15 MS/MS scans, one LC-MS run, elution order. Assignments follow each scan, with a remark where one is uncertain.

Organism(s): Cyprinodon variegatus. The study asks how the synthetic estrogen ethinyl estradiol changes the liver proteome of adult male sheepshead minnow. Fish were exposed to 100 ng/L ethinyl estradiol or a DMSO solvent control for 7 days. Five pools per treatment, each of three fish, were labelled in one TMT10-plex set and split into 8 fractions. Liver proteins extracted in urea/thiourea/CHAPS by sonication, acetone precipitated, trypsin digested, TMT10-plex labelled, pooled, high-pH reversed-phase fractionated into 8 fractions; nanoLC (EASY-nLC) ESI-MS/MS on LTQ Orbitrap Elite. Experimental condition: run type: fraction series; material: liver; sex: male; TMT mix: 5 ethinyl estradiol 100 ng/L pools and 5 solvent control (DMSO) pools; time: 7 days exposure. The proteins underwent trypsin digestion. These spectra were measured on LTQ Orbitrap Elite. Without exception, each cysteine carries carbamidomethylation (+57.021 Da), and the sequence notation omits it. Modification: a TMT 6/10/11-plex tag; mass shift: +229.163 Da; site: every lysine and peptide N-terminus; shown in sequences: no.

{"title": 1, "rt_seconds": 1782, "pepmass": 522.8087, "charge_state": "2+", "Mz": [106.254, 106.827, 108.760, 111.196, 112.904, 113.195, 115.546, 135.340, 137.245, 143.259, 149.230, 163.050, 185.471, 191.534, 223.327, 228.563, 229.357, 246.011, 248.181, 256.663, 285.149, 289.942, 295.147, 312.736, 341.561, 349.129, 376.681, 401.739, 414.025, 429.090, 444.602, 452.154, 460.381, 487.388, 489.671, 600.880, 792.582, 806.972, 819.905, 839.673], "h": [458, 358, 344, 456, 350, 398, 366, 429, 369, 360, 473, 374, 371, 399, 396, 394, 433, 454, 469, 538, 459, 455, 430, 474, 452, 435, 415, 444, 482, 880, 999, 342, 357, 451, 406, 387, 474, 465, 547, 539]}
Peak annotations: nothing assigned
Peptide matches: no confident match

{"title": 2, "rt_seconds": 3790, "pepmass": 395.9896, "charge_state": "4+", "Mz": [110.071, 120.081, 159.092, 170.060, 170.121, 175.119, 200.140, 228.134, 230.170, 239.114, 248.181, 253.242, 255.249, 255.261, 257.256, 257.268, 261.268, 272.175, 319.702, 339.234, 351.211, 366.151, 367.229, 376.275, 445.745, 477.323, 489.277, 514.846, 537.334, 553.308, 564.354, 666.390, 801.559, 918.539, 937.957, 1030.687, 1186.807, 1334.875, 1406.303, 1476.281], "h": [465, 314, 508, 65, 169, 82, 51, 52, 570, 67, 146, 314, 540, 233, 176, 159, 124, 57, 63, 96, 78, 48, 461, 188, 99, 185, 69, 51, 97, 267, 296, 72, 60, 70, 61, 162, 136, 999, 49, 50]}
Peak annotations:
immonium H 110.071
immonium W 159.092
intact tag 230.170
a1 339.234
y4^2 351.211
b1 367.229
y1 376.275
y2 477.323
b2 553.308
y3 564.354
b3 666.390
Peptide matches: {"HWIITHSTK": "high"}

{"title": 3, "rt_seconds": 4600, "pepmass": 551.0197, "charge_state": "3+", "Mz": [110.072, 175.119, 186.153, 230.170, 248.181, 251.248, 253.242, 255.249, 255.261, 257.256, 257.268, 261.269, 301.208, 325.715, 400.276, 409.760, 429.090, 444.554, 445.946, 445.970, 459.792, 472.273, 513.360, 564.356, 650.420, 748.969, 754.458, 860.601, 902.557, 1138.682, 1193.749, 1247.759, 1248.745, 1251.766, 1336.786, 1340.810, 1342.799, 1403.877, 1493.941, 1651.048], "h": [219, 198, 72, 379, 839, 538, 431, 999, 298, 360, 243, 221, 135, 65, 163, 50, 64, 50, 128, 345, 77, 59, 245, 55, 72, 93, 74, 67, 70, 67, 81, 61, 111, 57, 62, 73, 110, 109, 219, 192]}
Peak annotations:
immonium H 110.072
y1 175.119
intact tag 230.170
b2 400.276
b3 513.360
y8 1138.682
y9 1251.766
precursor 1651.048
Peptide matches: {"LGLGLDHKIAR": "very low"}

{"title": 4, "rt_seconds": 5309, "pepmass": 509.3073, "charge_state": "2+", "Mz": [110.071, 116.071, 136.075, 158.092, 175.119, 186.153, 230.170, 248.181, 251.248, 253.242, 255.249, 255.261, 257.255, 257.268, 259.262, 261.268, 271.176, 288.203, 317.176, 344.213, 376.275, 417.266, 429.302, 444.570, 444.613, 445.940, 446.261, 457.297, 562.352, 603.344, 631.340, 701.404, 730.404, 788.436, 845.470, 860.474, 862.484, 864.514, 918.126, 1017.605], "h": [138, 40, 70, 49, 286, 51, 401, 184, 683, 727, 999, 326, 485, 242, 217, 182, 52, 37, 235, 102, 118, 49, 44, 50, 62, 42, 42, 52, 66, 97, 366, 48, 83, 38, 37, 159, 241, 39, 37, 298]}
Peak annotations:
y1-NH3 158.092
y1 175.119
intact tag 230.170
y2-NH3 271.176
y2 288.203
a3 417.266
a4 603.344
b4 631.340
y6 701.404
b5 730.404
precursor 1017.605
Peptide matches: {"SGAWVIR": "medium"}

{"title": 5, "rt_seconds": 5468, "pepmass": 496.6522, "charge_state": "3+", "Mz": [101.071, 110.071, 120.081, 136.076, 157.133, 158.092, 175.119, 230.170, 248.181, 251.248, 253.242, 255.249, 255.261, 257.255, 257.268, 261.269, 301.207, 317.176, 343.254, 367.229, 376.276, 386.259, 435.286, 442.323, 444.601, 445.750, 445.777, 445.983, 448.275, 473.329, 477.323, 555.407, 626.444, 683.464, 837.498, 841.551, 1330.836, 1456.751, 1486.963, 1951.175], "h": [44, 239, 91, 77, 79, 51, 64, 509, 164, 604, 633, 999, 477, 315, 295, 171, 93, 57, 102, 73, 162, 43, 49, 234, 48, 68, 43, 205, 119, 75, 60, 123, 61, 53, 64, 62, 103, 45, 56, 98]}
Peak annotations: nothing assigned
Peptide matches: not identified

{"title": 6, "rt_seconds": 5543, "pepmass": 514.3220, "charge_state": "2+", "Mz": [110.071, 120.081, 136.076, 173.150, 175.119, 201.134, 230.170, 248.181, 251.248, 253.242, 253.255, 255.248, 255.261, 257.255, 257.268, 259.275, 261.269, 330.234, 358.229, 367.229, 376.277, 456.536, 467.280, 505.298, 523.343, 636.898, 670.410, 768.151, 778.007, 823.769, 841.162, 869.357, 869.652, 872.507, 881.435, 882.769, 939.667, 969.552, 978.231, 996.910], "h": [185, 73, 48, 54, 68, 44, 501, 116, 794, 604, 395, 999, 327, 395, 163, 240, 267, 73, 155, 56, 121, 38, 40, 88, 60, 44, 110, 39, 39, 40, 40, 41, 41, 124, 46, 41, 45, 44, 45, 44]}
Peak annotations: nothing assigned
Peptide matches: unknown

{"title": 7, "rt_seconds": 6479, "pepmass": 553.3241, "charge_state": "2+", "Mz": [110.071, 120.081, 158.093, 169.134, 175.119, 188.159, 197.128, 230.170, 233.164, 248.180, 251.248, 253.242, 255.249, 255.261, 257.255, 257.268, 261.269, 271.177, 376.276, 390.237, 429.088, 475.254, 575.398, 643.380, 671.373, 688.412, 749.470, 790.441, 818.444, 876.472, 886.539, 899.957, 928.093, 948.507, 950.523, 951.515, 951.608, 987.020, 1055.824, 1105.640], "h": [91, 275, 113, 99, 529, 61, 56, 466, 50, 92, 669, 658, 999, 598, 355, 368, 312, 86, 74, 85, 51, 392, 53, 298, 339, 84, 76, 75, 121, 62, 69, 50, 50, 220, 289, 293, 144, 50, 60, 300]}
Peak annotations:
immonium F 120.081
y1-NH3 158.093
y1 175.119
intact tag 230.170
y2-NH3 271.177
a2 390.237
b3 475.254
a5 643.380
b5 671.373
y6 688.412
b6 818.444
precursor 1105.640
Peptide matches: {"GMGPVFLR": "fairly high"}

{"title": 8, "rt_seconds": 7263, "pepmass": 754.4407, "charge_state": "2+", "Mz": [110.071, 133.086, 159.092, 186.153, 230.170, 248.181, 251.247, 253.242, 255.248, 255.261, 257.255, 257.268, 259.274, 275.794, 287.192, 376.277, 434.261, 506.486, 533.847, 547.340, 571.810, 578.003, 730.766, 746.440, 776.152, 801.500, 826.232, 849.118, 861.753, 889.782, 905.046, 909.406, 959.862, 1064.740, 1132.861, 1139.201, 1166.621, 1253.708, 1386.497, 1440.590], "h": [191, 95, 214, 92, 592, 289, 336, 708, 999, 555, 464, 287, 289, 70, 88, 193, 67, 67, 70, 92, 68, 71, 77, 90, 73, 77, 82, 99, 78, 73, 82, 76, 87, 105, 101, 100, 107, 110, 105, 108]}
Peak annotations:
intact tag 230.170
b1 287.192
y1 376.277
b2 434.261
b3 547.340
y4 746.440
Peptide matches: {"GFLQSPLCK": "medium"}

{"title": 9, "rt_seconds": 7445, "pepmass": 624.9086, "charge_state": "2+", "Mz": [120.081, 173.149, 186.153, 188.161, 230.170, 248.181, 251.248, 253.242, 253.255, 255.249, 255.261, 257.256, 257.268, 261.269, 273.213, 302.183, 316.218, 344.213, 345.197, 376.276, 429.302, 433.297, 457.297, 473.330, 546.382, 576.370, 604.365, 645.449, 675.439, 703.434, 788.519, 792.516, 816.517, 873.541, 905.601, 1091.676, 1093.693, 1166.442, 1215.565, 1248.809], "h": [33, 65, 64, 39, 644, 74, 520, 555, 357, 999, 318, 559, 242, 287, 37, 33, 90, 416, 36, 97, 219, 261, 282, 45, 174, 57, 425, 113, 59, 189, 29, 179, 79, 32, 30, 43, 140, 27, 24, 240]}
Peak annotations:
immonium F 120.081
intact tag 230.170
y1 376.276
a2 429.302
y2 433.297
b2 457.297
y3 546.382
a3 576.370
b3 604.365
y4 645.449
a4 675.439
b4 703.434
a5 788.519
y5 792.516
b5 816.517
b6 873.541
precursor 1248.809
Peptide matches: {"VQFVLGK": "medium"}

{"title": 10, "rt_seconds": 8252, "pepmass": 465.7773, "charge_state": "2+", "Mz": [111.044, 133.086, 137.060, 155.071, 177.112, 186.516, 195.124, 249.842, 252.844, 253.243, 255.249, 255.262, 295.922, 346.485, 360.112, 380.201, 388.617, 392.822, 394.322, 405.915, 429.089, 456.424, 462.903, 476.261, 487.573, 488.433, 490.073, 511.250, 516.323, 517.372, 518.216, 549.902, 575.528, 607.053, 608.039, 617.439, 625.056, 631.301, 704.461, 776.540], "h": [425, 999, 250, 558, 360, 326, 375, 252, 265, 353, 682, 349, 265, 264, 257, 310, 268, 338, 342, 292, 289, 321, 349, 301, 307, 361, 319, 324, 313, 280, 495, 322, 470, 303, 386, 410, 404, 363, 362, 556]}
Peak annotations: nothing assigned
Peptide matches: no peptide assigned

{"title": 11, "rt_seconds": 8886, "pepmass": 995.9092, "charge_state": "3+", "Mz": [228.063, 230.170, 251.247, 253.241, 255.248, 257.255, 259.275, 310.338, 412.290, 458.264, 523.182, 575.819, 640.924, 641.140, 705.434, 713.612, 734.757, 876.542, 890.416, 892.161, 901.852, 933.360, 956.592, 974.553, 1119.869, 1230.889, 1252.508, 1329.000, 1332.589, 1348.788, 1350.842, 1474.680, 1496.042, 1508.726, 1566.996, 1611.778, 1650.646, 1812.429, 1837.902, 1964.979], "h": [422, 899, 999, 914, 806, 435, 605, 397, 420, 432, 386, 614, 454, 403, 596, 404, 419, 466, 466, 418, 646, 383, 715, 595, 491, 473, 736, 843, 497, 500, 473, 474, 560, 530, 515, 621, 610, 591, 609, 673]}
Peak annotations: nothing assigned
Peptide matches: no peptide assigned

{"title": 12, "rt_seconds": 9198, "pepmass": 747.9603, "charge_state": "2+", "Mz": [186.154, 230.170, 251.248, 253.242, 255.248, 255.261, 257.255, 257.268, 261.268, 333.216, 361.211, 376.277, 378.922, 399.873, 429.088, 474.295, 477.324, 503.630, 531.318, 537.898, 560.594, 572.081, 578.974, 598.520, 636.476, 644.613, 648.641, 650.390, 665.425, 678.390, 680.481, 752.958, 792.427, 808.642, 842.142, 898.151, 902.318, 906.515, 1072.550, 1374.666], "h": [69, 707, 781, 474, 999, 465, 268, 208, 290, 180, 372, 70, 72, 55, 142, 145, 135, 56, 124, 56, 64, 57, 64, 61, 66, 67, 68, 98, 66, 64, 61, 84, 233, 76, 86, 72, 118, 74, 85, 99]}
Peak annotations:
intact tag 230.170
a1 333.216
b1 361.211
y1 376.277
b2 474.295
y2 477.324
b3 531.318
a4 650.390
b4 678.390
b5 792.427
Peptide matches: {"MLGFNLITK": "fairly high"}

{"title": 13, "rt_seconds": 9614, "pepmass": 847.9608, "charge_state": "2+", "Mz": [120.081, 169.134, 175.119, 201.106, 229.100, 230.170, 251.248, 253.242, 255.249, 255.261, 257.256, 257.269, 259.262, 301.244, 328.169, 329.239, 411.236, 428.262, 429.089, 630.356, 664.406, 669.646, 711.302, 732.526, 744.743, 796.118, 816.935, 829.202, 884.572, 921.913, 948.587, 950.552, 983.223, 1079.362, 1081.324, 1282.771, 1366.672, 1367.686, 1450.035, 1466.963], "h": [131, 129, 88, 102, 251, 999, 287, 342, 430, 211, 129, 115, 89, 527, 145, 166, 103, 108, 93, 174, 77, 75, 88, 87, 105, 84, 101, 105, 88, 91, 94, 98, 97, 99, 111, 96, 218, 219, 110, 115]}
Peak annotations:
immonium F 120.081
y1 175.119
intact tag 230.170
a1 301.244
int(PMV) 328.169
b1 329.239
y4-NH3 411.236
y4 428.262
y6 630.356
y12 1366.672
y12 isotope 1367.686
Peptide matches: {"VPMVFFDTTPVGR": "fairly high"}

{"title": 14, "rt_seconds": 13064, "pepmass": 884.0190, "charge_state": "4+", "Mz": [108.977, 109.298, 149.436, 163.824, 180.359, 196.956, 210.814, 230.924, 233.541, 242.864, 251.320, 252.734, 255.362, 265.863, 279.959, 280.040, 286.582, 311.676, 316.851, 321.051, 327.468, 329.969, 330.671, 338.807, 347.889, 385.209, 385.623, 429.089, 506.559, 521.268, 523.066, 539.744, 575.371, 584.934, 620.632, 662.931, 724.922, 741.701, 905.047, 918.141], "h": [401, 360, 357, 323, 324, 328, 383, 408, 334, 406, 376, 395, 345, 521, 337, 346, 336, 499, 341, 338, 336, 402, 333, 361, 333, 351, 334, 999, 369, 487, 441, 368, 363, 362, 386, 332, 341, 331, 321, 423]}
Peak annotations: nothing assigned
Peptide matches: unknown

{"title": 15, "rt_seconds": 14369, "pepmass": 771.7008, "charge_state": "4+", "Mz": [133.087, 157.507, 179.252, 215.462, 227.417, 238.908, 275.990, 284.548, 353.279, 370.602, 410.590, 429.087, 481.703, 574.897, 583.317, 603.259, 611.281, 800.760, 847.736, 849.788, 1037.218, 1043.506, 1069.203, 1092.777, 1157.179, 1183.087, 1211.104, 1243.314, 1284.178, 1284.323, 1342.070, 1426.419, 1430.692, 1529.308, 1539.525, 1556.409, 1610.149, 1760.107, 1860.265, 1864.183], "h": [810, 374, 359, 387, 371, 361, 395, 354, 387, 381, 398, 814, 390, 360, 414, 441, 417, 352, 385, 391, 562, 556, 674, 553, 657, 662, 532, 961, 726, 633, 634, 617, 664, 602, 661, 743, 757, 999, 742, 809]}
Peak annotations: nothing assigned
Peptide matches: no peptide assigned